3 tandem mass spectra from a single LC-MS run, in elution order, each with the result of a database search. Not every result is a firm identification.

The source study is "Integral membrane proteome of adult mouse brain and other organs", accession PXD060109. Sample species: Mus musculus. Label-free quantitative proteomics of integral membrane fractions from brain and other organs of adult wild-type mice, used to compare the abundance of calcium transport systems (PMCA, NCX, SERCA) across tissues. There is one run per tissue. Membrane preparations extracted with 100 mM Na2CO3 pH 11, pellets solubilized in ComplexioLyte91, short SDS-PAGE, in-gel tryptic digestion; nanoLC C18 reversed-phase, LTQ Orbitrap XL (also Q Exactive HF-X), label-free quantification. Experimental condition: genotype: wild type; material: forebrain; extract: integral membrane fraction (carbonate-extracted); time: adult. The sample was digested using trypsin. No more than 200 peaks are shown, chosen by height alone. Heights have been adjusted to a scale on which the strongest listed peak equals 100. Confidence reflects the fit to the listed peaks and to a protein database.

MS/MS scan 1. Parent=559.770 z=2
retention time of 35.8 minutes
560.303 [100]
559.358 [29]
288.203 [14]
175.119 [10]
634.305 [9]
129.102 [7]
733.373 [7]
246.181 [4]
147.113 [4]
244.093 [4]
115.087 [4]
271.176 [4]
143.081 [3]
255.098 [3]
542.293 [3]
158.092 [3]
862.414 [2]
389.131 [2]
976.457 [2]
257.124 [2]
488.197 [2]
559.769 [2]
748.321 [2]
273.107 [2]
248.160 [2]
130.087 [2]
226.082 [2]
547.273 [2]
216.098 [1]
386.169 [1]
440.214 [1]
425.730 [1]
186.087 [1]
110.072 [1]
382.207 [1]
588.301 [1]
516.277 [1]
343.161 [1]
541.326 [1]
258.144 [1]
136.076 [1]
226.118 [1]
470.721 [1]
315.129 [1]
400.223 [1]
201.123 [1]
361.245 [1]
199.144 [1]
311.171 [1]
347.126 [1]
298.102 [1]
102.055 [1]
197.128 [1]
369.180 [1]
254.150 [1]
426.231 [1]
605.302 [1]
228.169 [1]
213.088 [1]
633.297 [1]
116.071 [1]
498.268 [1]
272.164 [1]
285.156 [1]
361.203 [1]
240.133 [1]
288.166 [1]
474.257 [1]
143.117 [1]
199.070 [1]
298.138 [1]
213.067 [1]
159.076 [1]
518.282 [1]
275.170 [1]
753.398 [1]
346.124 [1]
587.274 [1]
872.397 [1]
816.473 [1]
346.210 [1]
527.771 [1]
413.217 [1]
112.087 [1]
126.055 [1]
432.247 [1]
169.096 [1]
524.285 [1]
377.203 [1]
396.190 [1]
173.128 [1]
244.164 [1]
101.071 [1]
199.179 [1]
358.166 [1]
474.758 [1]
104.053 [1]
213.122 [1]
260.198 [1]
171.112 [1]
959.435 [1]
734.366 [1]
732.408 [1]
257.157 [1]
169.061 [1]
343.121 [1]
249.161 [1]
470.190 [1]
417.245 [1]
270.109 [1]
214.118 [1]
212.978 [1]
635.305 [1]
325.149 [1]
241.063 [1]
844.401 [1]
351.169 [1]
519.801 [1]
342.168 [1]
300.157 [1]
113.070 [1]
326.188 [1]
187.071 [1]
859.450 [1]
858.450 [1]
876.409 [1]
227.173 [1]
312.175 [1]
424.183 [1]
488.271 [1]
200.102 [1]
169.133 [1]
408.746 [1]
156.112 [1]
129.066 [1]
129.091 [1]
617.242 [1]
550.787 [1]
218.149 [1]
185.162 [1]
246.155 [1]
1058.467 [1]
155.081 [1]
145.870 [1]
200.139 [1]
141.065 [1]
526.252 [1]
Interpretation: AANEVSS(+27.99)ADVK
Chance of being right: 0.85
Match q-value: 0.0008 | Residues the ladder does not order: A8-D9
Peak labels: 102.055 immonium E | 115.087 a2 | 129.102 y1-H2O | 130.087 y1-NH3 | 143.081 b2 | 147.113 y1 | 228.169 y2-H2O | 246.181 y2 | 257.124 b3 | 315.129 int(ANE) | 325.149 int(NEV-H2O) | 343.161 int(NEV) | 386.169 b4 | 389.131 int(SS(+27.99)AD) | 432.247 y4 | 547.273 y5 | 559.769 p 2+ | 634.305 y6 | 635.305 y6 13C | 733.373 y7 | 844.401 y8-H2O | 862.414 y8 | 959.435 y9-NH3 | 976.457 y9

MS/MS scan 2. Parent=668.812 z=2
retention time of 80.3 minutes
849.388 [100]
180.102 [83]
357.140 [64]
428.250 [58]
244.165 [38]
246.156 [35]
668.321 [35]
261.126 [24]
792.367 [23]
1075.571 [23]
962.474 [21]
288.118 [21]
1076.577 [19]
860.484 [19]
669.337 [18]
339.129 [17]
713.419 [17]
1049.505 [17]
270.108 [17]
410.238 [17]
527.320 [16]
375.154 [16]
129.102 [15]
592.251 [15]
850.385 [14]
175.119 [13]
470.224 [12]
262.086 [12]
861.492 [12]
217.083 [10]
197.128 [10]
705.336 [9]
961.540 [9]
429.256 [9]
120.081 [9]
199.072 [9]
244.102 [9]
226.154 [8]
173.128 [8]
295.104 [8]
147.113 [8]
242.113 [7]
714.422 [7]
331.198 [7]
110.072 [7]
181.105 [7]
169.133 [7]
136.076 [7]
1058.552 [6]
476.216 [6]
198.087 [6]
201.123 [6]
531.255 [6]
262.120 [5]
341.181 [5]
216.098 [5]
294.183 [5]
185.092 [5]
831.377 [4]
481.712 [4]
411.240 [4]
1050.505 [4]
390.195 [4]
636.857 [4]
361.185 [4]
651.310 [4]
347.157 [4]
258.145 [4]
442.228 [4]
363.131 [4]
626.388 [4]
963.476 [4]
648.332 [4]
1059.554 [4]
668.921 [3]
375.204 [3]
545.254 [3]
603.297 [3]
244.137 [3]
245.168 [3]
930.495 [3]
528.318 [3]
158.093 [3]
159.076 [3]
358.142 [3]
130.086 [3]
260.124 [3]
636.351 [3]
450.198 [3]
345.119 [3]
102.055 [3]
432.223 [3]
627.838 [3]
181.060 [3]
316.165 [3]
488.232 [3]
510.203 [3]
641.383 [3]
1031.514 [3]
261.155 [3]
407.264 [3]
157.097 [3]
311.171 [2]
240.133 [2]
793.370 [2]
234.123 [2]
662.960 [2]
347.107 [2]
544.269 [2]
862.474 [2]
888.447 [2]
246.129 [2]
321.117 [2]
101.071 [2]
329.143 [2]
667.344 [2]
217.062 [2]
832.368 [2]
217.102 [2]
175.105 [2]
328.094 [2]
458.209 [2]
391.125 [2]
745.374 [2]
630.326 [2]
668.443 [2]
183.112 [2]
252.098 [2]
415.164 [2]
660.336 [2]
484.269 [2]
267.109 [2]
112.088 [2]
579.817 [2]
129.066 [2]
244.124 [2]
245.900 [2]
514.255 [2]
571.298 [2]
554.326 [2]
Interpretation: (+27.99)-TSASIGSLC(+57.02)ADAR
Chance of being right: 0.75
Not ruled out: TS(+27.99)ASIGSLC(+57.02)ADAR (confidence 0.10)
Peak labels, assuming the first: 102.055 a1 | 112.088 immonium R-NH3 | 158.093 y1-NH3 | 159.076 int(SA) | 173.128 int(SI-CO) | 175.119 y1 | 183.112 int(SI-H2O) | 199.072 b2-H2O | 201.123 int(SI) | 217.083 b2 | 240.133 int(SIG-H2O) | 246.156 y2 | 258.145 int(SIG) | 260.124 a3 | 270.108 b3-H2O | 288.118 b3 | 347.157 a4 | 357.140 b4-H2O | 358.142 b4-H2O 13C | 361.185 y3 | 375.154 b4 | 432.223 y4 | 470.224 b5-H2O | 488.232 b5 | 545.254 b6 | 592.251 y5 | 705.336 y6 | 745.374 b8 | 792.367 y7 | 793.370 y7 13C | 831.377 y8-H2O | 832.368 y8-NH3 | 849.388 y8 | 850.385 y8 13C | 962.474 y9 | 963.476 y9 13C | 1049.505 y10 | 1050.505 y10 13C

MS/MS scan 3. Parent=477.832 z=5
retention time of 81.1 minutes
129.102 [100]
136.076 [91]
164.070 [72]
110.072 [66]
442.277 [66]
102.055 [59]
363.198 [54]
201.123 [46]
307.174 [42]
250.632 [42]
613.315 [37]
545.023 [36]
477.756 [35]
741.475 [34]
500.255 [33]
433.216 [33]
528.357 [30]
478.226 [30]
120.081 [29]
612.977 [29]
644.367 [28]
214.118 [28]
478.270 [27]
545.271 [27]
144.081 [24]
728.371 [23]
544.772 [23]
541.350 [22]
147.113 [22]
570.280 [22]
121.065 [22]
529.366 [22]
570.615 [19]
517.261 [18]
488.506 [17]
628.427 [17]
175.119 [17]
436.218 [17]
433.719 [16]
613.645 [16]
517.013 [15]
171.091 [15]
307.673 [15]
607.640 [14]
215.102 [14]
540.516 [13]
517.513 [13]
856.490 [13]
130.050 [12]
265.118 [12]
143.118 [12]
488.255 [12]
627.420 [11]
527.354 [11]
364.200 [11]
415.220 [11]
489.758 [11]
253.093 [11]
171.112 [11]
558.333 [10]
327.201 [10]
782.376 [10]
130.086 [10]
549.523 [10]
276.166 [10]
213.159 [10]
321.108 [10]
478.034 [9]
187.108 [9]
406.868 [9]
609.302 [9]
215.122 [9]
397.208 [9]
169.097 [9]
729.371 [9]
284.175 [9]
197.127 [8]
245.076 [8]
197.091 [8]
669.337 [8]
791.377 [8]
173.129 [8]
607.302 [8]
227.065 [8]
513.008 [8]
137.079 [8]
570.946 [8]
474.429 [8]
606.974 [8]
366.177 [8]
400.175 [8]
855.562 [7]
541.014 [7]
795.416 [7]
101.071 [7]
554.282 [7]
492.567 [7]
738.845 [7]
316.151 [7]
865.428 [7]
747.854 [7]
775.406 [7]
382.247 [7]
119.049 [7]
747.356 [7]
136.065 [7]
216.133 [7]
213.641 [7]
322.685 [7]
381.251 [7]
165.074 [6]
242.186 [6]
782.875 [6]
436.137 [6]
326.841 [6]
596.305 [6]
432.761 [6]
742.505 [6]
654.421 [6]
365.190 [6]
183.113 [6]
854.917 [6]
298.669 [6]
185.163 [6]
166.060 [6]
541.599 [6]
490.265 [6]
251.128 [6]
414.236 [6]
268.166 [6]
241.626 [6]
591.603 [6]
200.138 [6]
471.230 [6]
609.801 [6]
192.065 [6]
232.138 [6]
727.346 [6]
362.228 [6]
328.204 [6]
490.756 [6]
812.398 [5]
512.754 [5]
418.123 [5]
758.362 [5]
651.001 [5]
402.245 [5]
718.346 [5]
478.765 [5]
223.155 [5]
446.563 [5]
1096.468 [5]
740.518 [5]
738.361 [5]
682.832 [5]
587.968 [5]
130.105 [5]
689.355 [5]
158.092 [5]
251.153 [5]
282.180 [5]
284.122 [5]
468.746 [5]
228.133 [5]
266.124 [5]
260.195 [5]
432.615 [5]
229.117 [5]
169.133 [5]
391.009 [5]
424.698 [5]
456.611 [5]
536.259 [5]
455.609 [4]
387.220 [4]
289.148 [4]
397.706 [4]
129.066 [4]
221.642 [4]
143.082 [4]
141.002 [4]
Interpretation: (+27.99)-YEDIKSKEEQELHDIHSTR
Chance of being right: 0.85
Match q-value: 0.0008 | Residues the ladder does not order: S6-K7, E9-Q10
Peak labels: 101.071 immonium Q | 102.055 immonium E | 110.072 immonium H | 136.076 immonium Y | 137.079 immonium Y 13C | 158.092 y1-NH3 | 164.070 a1 | 165.074 a1 13C | 175.119 y1 | 192.065 b1 | 241.626 y4-H2O 2+ | 250.632 y4 2+ | 276.166 y2 | 289.148 y7 3+ | 307.174 y5 2+ | 307.673 y5 2+ 13C | 321.108 b2 | 326.841 y8 3+ | 363.198 y3 | 364.200 y3 13C | 366.177 int(LHD) | 418.123 b3-H2O | 424.698 y7-NH3 2+ | 433.216 y7 2+ | 433.719 y7 2+ 13C | 436.137 b3 | 474.429 p-NH3 5+ | 489.758 y8 2+ | 500.255 y4 | 545.271 y9-H2O 2+ | 554.282 y9 2+ | 570.280 y14 3+ | 570.615 y14 3+ 13C | 570.946 y14 3+ 13C2 | 591.603 b14 3+ | 609.302 y10-H2O 2+ | 609.801 y10-H2O 2+ 13C | 612.977 y15 3+ | 613.315 y15 3+ 13C | 613.645 y15 3+ 13C2 | 682.832 y11 2+ | 728.371 y6 | 729.371 y6 13C | 738.845 y12-NH3 2+ | 747.356 y12 2+ | 747.854 y12 2+ 13C | 854.917 y14 2+ | 865.428 y7